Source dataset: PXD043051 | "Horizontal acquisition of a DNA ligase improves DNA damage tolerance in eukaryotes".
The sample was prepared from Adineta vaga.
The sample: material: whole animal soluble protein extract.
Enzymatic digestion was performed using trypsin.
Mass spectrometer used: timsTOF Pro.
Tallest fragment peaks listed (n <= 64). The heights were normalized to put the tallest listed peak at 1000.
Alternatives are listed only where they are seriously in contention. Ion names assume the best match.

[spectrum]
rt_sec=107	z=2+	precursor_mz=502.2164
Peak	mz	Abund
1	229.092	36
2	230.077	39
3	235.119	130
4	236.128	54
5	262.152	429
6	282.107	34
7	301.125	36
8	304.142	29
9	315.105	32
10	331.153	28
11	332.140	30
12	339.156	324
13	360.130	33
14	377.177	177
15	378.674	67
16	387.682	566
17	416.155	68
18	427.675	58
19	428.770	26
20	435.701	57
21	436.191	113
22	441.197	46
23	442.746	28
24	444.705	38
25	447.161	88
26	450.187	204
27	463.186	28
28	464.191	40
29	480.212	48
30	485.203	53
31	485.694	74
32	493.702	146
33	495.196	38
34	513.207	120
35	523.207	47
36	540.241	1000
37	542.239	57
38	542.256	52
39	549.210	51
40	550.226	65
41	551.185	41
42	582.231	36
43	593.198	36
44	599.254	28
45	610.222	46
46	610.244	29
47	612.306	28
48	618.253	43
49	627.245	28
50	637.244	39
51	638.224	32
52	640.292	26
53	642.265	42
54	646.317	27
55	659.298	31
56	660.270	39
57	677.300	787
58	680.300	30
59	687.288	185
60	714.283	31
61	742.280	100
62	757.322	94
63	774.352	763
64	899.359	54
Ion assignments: 230.077 is b2, 235.119 is internal-PH, 262.152 is y2, 339.156 is y5++, 377.177 is y3, 378.674 is y6-H2O++, 387.682 is y6++, 416.155 is internal-HYD, 435.701 is y7-H2O++, 436.191 is y7-NH3++, 444.705 is y7++, 447.161 is b4-NH3, 464.191 is b4, 493.702 is precursor-NH3++, 513.207 is internal-PHYD, 523.207 is y4-NH3, 540.241 is y4, 599.254 is a5, 610.222 is b5-NH3, 627.245 is b5, 659.298 is y5-H2O, 660.270 is y5-NH3, 677.300 is y5, 714.283 is a6, 742.280 is b6, 757.322 is y6-NH3, 774.352 is y6
Best hit: DNPHYDSR
Estimated confidence: 99%
Other candidates: n/a
PTMs: none | Molecular formula: C41H58N14O16 | Cleavages seen: 6 of 7 | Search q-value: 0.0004 | Measured neutral mass: 1002.418 Da